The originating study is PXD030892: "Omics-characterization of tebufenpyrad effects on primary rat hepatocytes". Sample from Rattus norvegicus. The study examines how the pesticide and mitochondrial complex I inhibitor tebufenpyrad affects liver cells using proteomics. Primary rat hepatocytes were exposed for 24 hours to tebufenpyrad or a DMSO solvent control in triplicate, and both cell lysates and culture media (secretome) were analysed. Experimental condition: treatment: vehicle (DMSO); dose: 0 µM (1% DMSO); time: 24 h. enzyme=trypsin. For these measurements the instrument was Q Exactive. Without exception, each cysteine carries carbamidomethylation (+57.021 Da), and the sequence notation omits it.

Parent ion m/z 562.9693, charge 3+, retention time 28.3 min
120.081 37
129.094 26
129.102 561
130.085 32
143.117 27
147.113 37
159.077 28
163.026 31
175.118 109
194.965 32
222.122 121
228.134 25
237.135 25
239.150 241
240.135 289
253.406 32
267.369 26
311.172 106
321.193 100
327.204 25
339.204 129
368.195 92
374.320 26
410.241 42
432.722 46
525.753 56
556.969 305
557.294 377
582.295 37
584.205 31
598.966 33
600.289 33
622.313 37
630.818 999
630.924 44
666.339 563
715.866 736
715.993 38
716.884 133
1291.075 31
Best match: QKVAPLGEEFREGAR
Probability: 99%
Mods: none
Elemental formula: C73H119N23O23
Backbone bonds with an ion: 8 of 14
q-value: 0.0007
Neutral mass: 1685.886 Da
Fragment ions:
ion	m/z
y1	175.118
y6(2+)	368.195
y7(2+)	432.722
y9(2+)	525.753
y10(2+)	582.295
y11(2+)	630.818
y12(2+)	666.339
y13(2+)	715.866
y11-NH3(2+)	622.313
b2-H2O	239.150
b2-NH3	240.135
b3-NH3	339.204
b4-NH3	410.241
precursor-H2O(3+)	556.969
precursor-NH3(3+)	557.294
immonium F	120.081